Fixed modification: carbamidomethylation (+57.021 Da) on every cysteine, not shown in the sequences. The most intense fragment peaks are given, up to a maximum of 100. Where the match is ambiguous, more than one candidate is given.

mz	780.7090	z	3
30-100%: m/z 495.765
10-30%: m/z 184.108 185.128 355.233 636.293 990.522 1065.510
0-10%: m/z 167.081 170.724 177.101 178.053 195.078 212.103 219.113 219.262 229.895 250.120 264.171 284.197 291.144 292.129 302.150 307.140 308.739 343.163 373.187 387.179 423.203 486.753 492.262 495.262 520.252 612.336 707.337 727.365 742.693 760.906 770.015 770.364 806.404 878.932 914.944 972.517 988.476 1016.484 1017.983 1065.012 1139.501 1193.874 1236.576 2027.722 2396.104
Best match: NPPGFAFVEFEDPR[+10.0083]DAADAVR[+10.0083]
Conf.: 0.90
Lower-ranked matches: nothing close
PTMs: a heavy SILAC label on R14 and a heavy SILAC label on R21 | Chemical formula: C92[13C]12H150N20[15N]8O33 | Mass error: -1.4 ppm | Cleavages seen: 10 of 20 | Protein: Serine/arginine-rich splicing factor 3 (SRSF3, P84103) | Position in protein: 44-64 | Order not shown by the fragments: G4-A6, F7-D12, P13-R14, A16-D18
Ion assignments:
184.108 a2
185.128 y1
195.078 b2-NH3
212.103 b2
219.113 int(FA)
264.171 int(PR[+10.0083])
284.197 y2
291.144 b3-H2O
292.129 b3-NH3
302.150 int(PGF)
355.233 y3
373.187 int(PGFA)
423.203 int(GFAF)
486.753 y9-H2O(2+)
495.765 y9(2+)
612.336 y6
727.365 y7
742.693 y20(3+)
878.932 y15(2+)
972.517 y9-H2O
990.522 y9
1016.484 y18(2+)
1065.012 y19(2+)
1065.510 y19(2+) 13C

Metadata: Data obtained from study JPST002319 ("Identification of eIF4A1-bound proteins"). The biological material was derived from Homo sapiens. Sample conditions: strain: HEK293; material: cells; extract: streptavidin pulldown; silac mix: light naive cells vs heavy SBP-tagged eIF4A1-expressing cells. Proteolytic enzyme: trypsin. Spectra from Q Exactive.